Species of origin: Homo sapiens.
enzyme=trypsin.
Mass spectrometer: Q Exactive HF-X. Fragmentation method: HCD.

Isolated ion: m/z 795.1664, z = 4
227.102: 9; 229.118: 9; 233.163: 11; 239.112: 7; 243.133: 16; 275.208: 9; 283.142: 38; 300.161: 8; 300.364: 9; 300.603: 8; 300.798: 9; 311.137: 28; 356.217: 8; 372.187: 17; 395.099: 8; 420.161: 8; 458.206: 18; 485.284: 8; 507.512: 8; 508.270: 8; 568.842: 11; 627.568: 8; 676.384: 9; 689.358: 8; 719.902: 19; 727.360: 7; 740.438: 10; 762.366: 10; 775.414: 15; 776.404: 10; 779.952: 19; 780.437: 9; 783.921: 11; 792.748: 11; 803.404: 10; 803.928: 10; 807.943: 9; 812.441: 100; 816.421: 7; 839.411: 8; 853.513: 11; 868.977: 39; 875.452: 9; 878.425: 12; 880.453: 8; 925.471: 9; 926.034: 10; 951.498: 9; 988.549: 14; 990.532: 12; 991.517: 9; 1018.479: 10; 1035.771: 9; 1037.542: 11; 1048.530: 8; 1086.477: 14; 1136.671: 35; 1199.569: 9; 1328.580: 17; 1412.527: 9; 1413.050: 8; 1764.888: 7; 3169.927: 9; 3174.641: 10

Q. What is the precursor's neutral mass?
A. Mass (neutral) 3176.636 Da, computed as (m/z − 1.00728) × 4.

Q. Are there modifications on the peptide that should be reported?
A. No, there is none to report.

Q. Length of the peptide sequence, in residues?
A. It has 28 residues.

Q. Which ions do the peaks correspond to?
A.
| m/z | ion |
|---|---|
| 275.21 | y2 +KK |
| 740.44 | y6 |
| 853.51 | y7 +I |
| 1136.67 | y10 +PSV |
| 568.84 | y10²⁺ |
| 676.38 | y12²⁺ +TN |
| 719.90 | y13²⁺ +S |
| 783.92 | y14²⁺ +Q |
| 812.44 | y15²⁺ +G |
| 868.98 | y16²⁺ +L |
| 311.14 | b2 +FY |
| 458.21 | b3 +F |
| 1086.48 | b9 |
| 1199.57 | b10 +L |
| 1328.58 | b11 +E |
| 775.41 | y14-NH3²⁺ |
| 803.93 | y15-NH3²⁺ |
| 283.14 | a2 |
| 229.12 | int DL |
| 243.13 | int LE |
| 356.22 | int LLE |

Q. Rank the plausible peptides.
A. FYFIGDDDLLEILGQSTNPSVIQSHLKK (99%)

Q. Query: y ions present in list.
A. y2, y6, y7, y10, y12, y13, y14, y15 and y16.

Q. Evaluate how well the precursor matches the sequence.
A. The error is -0.9 ppm, given a calculated m/z of 795.1671.